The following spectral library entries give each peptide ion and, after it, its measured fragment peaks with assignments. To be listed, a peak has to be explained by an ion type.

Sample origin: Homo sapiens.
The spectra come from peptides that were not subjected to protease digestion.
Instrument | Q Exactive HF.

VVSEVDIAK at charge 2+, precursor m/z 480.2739
-----
(129.103 119) y(1)-H2O+
(147.113 13) y(1)+
(171.150 336) a(2)+
(199.145 125) b(2)+
(217.083 28) internal-SE
(218.151 30) y(2)+
(316.151 13) internal-VSE
(331.235 38) y(3)+
(431.178 89) internal-SEVD
(446.262 35) y(4)+
(545.331 55) y(5)+
(674.374 55) y(6)+
(761.406 1000) y(7)+
(860.475 142) y(8)+
-----
Match confidence: 99%

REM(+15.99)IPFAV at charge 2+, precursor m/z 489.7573
-----
(118.087 176) y(1)+
(120.081 126) imm(F)
(189.124 174) y(2)+
(268.141 50) b(2)-H2O+
(433.187 56) b(3)+
(518.277 146) a(4)+
(546.272 719) b(4)+
(643.324 172) b(5)+
(726.396 71) b(6)-CH4SO+
(762.397 242) a(6)+
(790.394 1000) b(6)+
(797.433 78) b(7)-CH4SO+
(833.437 116) a(7)+
(861.431 571) b(7)+
-----
Match confidence: 99%

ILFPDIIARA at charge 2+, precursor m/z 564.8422
-----
(120.081 64) imm(F)
(199.181 158) a(2)+
(213.088 15) internal-PD
(227.176 231) b(2)+
(317.194 11) y(3)+
(326.172 11) internal-PDI
(374.245 24) b(3)+
(430.279 34) y(4)+
(543.363 76) y(5)+
(658.391 96) y(6)+
(666.396 11) internal-PDIIAR
(755.444 1000) y(7)+
(902.512 649) y(8)+
(1015.596 64) y(9)+
-----
Match confidence: 99%

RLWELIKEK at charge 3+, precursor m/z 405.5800
-----
(102.055 87) imm(E)
(129.103 369) y(1)-H2O+
(130.087 41) y(1)-NH3+
(147.113 51) y(1)+
(159.092 127) imm(W)
(242.187 51) internal-IK
(242.198 52) a(2)+
(258.145 148) y(2)-H2O+
(259.171 42) y(4)++
(270.193 145) b(2)+
(276.156 188) y(2)+
(371.230 83) y(6)-H2O++
(386.241 58) y(3)-H2O+
(387.225 27) y(3)-NH3+
(428.278 103) a(3)+
(456.273 319) b(3)+
(484.314 50) internal-ELIK
(499.325 30) y(4)-H2O+
(517.336 403) y(4)+
(557.321 220) a(4)+
(585.316 1000) b(4)+
(630.420 281) y(5)+
(670.405 83) a(5)+
(698.400 336) b(5)+
(741.454 47) y(6)-H2O+
(759.463 76) y(6)+
(783.489 86) a(6)+
(811.485 121) b(6)+
(1068.624 38) b(8)+
(1214.728 499) precursor+
-----
Match confidence: 99%